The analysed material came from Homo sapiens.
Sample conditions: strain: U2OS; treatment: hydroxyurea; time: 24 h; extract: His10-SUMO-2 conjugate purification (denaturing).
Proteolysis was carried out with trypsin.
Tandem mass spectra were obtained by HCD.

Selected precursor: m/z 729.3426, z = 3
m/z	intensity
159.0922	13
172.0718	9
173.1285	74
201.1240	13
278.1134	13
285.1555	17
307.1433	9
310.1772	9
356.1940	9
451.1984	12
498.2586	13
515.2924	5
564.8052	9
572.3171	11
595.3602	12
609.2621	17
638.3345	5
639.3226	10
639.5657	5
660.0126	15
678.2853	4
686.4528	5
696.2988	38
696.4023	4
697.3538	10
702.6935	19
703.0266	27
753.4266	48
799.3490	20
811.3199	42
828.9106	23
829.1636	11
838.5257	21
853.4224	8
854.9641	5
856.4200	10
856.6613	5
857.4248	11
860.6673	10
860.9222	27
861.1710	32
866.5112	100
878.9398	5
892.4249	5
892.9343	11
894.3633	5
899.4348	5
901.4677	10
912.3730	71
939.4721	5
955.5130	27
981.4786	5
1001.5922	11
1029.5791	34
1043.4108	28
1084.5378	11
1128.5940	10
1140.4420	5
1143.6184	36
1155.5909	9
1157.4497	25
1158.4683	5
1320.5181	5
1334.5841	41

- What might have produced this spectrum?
  LRLPDTGLYNMTDSGTGSC(cam)K [strong, 90%]

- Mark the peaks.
  307.1433 [y2]; 451.1984 [y4]; 609.2621 [y6]; 696.2988 [y7]; 811.3199 [y8]; 912.3730 [y9]; 1043.4108 [y10]; 1157.4497 [y11]; 1320.5181 [y12]; 595.3602 [b5]; 696.4023 [b6]; 753.4266 [b7]; 866.5112 [b8]; 1029.5791 [b9]; 515.2924 [b9^2+]; 1143.6184 [b10]; 572.3171 [b10^2+]; 678.2853 [y7-H2O]; 894.3633 [y9-H2O]; 1140.4420 [y11-NH3]; 278.1134 [int YN]

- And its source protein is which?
  Ligand-dependent nuclear receptor corepressor-like protein (LCORL, Q8N3X6), residues 577 to 596.